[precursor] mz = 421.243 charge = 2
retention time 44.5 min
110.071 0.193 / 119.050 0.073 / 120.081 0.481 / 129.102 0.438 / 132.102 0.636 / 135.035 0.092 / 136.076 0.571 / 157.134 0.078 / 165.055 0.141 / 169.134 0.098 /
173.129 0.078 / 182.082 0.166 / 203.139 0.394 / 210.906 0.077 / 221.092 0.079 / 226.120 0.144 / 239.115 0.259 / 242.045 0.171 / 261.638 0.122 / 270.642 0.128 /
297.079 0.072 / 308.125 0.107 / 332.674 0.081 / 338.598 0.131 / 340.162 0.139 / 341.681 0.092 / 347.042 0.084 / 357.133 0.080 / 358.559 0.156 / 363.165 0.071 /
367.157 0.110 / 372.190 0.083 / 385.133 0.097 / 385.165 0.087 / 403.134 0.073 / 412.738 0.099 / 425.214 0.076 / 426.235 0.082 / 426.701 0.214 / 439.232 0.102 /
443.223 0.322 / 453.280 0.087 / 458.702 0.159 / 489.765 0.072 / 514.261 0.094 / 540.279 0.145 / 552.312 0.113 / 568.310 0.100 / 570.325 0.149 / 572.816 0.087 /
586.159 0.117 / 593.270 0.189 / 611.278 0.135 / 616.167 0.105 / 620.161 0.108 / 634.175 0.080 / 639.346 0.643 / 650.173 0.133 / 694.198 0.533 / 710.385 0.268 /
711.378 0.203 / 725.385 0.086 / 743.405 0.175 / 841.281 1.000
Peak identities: y1 at 132.102, y2 at 203.139, b6-H2O^2 at 261.638, b6^2 at 270.642, b4 at 372.190, b5-H2O at 425.214, b5 at 443.223, b6 at 540.279, b7 at 639.346, b8 at 710.385
What it could be: {"GKADAPVAL": "confident"}
Mods: none
Theoretical neutral mass: 840.4705 Da
Share of listed intensity explained: 24%
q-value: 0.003
Taxon: Homo sapiens
Neutral mass: 840.471 Da
Order not shown by the fragments: G1-D4

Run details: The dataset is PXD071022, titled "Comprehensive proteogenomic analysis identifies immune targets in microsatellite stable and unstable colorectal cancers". Sample species: Homo sapiens. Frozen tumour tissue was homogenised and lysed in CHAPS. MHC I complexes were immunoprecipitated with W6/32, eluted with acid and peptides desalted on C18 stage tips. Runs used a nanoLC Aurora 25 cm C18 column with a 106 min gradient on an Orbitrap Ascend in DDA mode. Sample details: material: primary tumor tissue (colon); clinical group: colorectal adenocarcinoma; extract: HLA class I peptides (W6/32 immunoprecipitation). The peptides were analyzed without enzymatic digestion. Acquisition instrument: Orbitrap Ascend.